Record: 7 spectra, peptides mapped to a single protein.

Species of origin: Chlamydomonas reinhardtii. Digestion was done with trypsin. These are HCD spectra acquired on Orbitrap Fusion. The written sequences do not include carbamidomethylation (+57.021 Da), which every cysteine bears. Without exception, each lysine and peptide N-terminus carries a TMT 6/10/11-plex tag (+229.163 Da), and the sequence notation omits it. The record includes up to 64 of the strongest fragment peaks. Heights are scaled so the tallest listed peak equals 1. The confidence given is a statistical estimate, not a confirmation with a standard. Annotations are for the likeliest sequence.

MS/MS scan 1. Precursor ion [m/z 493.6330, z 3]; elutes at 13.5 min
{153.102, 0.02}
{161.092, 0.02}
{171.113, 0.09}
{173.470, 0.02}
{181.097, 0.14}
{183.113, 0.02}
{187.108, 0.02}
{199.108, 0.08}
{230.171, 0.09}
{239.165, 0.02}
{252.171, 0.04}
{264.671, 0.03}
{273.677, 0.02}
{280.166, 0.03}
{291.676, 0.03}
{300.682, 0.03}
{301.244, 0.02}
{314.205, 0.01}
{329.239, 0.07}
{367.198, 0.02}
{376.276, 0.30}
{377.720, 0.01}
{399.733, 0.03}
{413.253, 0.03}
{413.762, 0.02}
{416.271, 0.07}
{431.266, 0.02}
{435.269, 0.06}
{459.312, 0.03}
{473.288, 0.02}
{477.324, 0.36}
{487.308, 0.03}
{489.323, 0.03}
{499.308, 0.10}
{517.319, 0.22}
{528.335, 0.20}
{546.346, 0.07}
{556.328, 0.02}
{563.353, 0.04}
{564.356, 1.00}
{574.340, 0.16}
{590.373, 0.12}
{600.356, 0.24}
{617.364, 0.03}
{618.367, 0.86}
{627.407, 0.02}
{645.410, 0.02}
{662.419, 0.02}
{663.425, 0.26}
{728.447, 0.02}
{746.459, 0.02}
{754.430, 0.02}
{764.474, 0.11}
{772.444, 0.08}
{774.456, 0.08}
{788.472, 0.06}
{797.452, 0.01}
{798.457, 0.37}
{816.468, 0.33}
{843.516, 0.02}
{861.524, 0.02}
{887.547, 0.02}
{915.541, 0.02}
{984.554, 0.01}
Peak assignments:
376.28 y1
477.32 y2
239.17 y2²⁺
564.36 y3
663.43 y4
764.47 y5
861.52 y6
431.27 y6²⁺
329.24 b1
416.27 b2
517.32 b3
618.37 b4
816.47 b6
915.54 b7
459.31 y2-H2O
546.35 y3-H2O
273.68 y3-H2O²⁺
645.41 y4-H2O
746.46 y5-H2O
843.52 y6-H2O
499.31 b3-H2O
600.36 b4-H2O
798.46 b6-H2O
984.55 b8-H2O
301.24 a1
489.32 a3
590.37 a4
788.47 a6
171.11 int. TP-CO
181.10 int. TP-H2O
187.11 int. VS
199.11 int. TP
230.17 cleaved tag
Best hit: VSTTPTVSTK
Match confidence: confident

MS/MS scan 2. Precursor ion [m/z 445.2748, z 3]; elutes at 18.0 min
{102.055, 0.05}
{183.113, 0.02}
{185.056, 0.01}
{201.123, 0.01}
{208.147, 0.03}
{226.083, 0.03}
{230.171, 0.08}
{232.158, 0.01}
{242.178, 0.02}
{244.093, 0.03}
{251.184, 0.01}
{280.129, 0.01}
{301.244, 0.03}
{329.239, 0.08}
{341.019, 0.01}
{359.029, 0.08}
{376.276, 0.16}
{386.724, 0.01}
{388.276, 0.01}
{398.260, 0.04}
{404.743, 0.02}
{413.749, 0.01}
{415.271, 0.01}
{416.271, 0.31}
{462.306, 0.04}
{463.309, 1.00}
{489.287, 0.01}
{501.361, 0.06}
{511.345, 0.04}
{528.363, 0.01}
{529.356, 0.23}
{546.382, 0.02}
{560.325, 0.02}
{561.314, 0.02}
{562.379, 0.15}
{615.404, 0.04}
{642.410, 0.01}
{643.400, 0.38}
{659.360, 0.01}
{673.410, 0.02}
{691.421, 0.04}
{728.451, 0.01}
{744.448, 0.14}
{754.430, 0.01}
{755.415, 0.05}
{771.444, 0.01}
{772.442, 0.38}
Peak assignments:
376.28 y1
463.31 y2
232.16 y2²⁺
562.38 y3
691.42 y4
329.24 b1
416.27 b2
529.36 b3
643.40 b4
772.44 b5
673.41 y4-H2O
398.26 b2-H2O
511.35 b3-H2O
754.43 b5-H2O
755.42 b5-NH3
301.24 a1
388.28 a2
501.36 a3
615.40 a4
744.45 a5
183.11 int. SI-H2O
201.12 int. SI
226.08 int. NE-H2O
244.09 int. NE
102.06 Imm-E
230.17 cleaved tag
Best hit: VSINEVSK
Match confidence: confident

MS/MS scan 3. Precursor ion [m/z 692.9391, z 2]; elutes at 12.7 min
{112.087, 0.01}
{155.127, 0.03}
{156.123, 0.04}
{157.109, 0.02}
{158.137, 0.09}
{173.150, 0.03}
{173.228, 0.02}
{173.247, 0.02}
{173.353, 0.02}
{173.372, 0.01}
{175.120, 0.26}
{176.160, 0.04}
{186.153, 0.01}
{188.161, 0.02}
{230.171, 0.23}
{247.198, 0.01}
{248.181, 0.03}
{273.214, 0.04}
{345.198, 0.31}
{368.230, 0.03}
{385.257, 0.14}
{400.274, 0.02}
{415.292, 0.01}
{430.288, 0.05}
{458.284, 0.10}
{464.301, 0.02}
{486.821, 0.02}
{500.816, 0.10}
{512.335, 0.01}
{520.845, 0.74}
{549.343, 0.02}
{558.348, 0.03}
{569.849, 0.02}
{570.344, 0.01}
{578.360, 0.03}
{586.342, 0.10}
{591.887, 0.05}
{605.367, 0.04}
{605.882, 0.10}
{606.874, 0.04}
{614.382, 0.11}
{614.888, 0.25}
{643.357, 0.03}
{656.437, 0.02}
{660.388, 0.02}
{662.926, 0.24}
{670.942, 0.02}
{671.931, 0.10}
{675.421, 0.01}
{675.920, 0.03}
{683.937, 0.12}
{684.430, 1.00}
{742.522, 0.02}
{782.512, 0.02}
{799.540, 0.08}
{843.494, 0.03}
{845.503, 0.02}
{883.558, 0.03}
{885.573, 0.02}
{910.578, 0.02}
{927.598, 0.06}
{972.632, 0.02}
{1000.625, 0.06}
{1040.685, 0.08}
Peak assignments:
175.12 y1
385.26 y3
742.52 y4
799.54 y5
400.27 y5²⁺
927.60 y6
464.30 y6²⁺
1040.69 y7
520.85 y7²⁺
345.20 b1
458.28 b2
586.34 b3
1000.63 b5
500.82 b5²⁺
549.34 b6²⁺
605.88 b7²⁺
157.11 y1-H2O
368.23 y3-NH3
782.51 y5-NH3
910.58 y6-NH3
512.34 y7-NH3²⁺
430.29 a2
558.35 a3
972.63 a5
683.94 precursor-H2O²⁺
684.43 precursor-NH3²⁺
415.29 int. GK
656.44 int. LQGK
112.09 Imm-R-NH3
230.17 cleaved tag
Best hit: DLQGKPIR
Match confidence: confident

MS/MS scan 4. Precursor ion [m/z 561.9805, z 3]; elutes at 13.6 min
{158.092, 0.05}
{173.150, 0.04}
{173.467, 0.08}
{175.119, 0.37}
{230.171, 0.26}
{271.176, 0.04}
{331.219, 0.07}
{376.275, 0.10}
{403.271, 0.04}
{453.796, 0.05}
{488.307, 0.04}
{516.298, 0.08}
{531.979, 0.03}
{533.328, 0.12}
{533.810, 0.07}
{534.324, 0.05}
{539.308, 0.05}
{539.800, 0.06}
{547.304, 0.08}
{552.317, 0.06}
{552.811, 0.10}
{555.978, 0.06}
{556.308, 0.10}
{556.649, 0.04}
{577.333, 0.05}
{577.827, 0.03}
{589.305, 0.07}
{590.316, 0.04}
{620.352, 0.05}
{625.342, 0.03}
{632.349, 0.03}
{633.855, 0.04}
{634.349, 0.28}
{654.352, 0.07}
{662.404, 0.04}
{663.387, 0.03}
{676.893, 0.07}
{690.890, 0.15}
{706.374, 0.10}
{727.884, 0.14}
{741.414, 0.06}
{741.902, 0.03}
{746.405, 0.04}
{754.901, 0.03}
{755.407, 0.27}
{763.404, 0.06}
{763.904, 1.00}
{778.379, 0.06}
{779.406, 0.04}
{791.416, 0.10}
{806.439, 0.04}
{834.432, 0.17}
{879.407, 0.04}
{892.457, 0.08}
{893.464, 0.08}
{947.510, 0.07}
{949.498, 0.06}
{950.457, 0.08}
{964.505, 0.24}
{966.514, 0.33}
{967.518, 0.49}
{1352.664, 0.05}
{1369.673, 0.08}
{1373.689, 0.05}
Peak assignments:
175.12 y1
879.41 y7
654.35 y9²⁺
403.27 b3²⁺
453.80 b4²⁺
533.81 b5²⁺
577.33 b6²⁺
634.35 b7²⁺
690.89 b8²⁺
755.41 b9²⁺
158.09 y1-NH3
625.34 b7-H2O²⁺
746.41 b9-H2O²⁺
555.98 precursor-H2O³⁺
556.31 precursor-NH3³⁺
230.17 cleaved tag
Best hit: FKATCSNLER
Match confidence: confident

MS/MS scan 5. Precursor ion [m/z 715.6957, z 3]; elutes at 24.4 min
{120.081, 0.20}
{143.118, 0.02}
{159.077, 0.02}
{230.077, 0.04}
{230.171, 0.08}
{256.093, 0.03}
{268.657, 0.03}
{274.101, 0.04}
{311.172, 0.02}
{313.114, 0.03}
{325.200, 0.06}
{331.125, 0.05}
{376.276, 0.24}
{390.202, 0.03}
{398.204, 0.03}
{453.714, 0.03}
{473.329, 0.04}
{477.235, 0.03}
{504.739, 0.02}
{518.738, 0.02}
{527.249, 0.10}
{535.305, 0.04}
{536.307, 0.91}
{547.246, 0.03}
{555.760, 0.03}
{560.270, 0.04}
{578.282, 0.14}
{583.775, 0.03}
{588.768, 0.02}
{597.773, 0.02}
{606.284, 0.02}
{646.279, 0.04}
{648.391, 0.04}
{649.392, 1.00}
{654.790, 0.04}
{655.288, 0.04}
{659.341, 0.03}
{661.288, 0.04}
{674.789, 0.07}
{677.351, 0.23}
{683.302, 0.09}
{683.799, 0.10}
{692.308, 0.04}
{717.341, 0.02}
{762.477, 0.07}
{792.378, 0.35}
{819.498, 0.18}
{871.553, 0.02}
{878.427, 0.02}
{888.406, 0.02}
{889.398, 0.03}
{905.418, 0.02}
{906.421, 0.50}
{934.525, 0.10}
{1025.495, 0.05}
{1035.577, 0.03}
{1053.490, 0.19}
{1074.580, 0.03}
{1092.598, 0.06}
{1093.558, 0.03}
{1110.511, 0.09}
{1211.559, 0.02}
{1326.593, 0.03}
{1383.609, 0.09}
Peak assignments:
376.28 y1
536.31 y2
268.66 y2²⁺
649.39 y3
325.20 y3²⁺
762.48 y4
819.50 y5
934.53 y6
1035.58 y7
1092.60 y8
390.20 b1
477.24 b2
578.28 b3
677.35 b4
792.38 b5
906.42 b6
1053.49 b7
1110.51 b8
1211.56 b9
1326.59 b10
1383.61 b11
1074.58 y8-H2O
560.27 b3-H2O
659.34 b4-H2O
888.41 b6-H2O
889.40 b6-NH3
878.43 a6
1025.50 a7
159.08 int. GT
230.08 int. DN
331.13 int. GTDG
120.08 Imm-F
230.17 cleaved tag
Best hit: CSTVDNFGTDGIICK
Match confidence: confident

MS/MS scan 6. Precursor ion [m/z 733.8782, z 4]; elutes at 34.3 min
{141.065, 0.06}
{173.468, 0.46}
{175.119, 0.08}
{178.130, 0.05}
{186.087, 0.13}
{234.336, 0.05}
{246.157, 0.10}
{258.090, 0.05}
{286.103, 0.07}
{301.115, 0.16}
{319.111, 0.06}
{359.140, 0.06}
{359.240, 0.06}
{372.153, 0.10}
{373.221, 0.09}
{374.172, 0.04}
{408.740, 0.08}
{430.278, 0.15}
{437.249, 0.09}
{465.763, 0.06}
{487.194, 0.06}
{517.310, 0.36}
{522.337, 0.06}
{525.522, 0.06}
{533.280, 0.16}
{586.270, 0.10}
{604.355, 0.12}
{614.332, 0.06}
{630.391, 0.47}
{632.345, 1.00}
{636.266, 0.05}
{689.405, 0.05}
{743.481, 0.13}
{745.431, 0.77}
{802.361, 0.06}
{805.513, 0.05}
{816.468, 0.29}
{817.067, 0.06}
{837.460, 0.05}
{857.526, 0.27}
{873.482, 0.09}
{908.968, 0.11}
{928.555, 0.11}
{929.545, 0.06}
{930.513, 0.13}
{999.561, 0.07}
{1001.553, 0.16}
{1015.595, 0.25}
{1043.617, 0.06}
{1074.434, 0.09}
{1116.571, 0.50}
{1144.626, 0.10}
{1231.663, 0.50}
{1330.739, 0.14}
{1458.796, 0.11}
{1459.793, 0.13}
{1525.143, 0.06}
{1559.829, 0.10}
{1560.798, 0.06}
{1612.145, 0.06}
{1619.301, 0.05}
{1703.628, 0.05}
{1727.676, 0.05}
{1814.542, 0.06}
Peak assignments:
175.12 y1
246.16 y2
359.24 y3
430.28 y4
517.31 y5
630.39 y6
743.48 y7
857.53 y8
928.56 y9
1015.60 y10
1144.63 y11
1231.66 y12
1330.74 y13
1458.80 y15
1559.83 y16
908.97 y18²⁺
533.28 b3
632.35 b4
745.43 b5
816.47 b6
873.48 b7
930.51 b8
1001.55 b9
1116.57 b10
614.33 b4-H2O
604.36 a4
186.09 int. AN
258.09 int. PC
301.12 int. GGAD
359.14 int. PCT
586.27 int. PCTGAV
1459.79 y15+i
Best hit: SESVIAGGADPCTGAVSESANLLSALAR
Match confidence: confident

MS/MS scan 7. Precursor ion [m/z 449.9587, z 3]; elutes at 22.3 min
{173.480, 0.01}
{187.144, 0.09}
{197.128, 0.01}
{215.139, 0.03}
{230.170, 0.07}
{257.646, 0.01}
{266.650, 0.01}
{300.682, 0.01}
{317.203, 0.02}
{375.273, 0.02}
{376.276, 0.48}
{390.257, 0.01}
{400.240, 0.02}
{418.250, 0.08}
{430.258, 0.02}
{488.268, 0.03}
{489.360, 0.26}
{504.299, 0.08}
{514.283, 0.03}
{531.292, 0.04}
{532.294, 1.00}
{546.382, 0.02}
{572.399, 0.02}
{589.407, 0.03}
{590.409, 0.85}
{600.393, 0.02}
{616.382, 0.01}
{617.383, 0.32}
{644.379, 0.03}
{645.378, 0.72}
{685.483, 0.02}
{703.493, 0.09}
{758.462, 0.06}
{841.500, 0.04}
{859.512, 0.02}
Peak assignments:
376.28 y1
489.36 y2
590.41 y3
703.49 y4
317.20 b1
418.25 b2
532.29 b3
645.38 b4
758.46 b5
859.51 b6
572.40 y3-H2O
685.48 y4-H2O
400.24 b2-H2O
514.28 b3-H2O
841.50 b6-H2O
390.26 a2
504.30 a3
617.38 a4
187.14 int. IT-CO
197.13 int. IT-H2O
215.14 int. IT
230.17 cleaved tag
Best hit: STNIITIK
Match confidence: confident

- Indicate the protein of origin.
  Uncharacterized protein (CHLRE_07g321400v5, A0A2K3DJ22).